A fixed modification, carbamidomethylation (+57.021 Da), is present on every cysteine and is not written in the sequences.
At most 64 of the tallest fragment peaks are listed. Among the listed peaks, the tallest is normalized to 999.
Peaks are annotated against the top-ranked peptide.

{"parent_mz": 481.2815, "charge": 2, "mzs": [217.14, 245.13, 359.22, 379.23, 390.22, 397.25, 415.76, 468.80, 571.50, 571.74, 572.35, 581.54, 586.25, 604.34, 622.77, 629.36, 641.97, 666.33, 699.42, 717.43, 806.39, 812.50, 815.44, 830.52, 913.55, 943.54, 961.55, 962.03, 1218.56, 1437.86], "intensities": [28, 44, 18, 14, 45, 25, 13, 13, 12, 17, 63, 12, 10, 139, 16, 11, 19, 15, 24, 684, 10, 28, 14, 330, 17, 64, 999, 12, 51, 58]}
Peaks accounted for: 390.22 is y3 +GWK, 604.34 is y4 +K[hydroxyisobutyryl], 717.43 is y5 +L, 359.22 is y5^2, 830.52 is y6 +L, 415.76 is y6^2, 245.13 is b2 +ML, 572.35 is b4 +LK[hydroxyisobutyryl], 629.36 is b5 +G, 815.44 is b6 +W, 217.14 is a2, 961.55 is prec
Candidates:
1. MLLK[hydroxyisobutyryl]GWK - fairly high, 90%
Molecular formula: C46H76N10O10S | Theoretical neutral mass: 960.5467 Da | Precursor error: +1.9 ppm | Bond coverage: 6 of 6 | From protein: FAS-associated factor 1 (Faf1, P54731) | Position in protein: 139-145 | Observed mass: 960.548 Da

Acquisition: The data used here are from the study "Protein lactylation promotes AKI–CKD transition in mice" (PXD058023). Origin (species): Mus musculus. The sample: material: kidney. The peptides result from digestion with trypsin. Instrument used: timsTOF Pro. Processing: isotope clusters collapsed and converted to charge 1; other peaks left as measured.